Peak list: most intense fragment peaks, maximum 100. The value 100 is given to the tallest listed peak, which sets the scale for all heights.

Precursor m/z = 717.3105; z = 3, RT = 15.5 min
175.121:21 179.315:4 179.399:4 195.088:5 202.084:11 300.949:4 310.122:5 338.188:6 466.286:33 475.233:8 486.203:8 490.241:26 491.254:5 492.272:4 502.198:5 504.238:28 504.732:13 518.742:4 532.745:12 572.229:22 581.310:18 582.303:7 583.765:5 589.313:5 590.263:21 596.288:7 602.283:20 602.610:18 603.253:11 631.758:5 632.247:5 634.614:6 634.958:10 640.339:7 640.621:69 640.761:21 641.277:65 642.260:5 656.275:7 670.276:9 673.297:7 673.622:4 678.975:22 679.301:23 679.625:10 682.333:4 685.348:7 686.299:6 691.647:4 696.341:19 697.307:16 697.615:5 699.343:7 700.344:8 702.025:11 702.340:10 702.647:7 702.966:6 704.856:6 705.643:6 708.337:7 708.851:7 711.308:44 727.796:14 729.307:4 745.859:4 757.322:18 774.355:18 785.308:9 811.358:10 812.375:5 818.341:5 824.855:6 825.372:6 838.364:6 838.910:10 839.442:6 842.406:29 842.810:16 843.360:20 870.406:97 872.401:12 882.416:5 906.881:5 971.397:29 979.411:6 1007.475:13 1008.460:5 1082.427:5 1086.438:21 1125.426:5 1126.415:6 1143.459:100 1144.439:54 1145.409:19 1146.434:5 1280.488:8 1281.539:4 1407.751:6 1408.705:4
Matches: {"DDDRTPGLHGDC(+57.02)DDDKYR": "confident, 99%"}
Formula: C85H128N28O36S; Theoretical neutral mass: 2148.8767 Da; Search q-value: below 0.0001; Protein: Zinc finger protein-like 1 (ZFPL1, O95159); Location: 219-236; Species: Homo sapiens; Observed mass: 2148.910 Da
Annotated peaks: 175.121 = y1, 195.088 = internal-HG, 338.188 = y2, 466.286 = y3, 486.203 = y7^2, 502.198 = b4, 504.238 = b9^2, 532.745 = b10^2, 572.229 = y9^2, 581.310 = y4, 590.263 = b11^2, 602.283 = y15^3, 603.253 = b5, 631.758 = y10-H2O^2, 632.247 = y10-NH3^2, 640.621 = y16^3, 640.761 = y10^2, 670.276 = b12^2, 679.301 = y5-NH3, 696.341 = y5, 697.307 = y11^2, 711.308 = precursor-H2O^3, 727.796 = b13^2, 757.322 = b7, 774.355 = y13^2, 785.308 = b14^2, 811.358 = y6, 824.855 = y14^2, 842.406 = a8, 842.810 = b15^2, 870.406 = b8, 906.881 = b16^2, 971.397 = y7, 979.411 = b17-H2O^2, 1007.475 = b9, 1086.438 = y8, 1125.426 = y9-H2O, 1126.415 = y9-NH3, 1143.459 = y9, 1280.488 = y10

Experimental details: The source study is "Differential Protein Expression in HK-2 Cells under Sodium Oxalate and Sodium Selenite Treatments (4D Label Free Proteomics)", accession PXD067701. The biological material was derived from Homo sapiens. Sample details: strain: HK-2; material: cells. The digest was prepared with trypsin. Note that the data were acquired on Q Exactive with HCD fragmentation.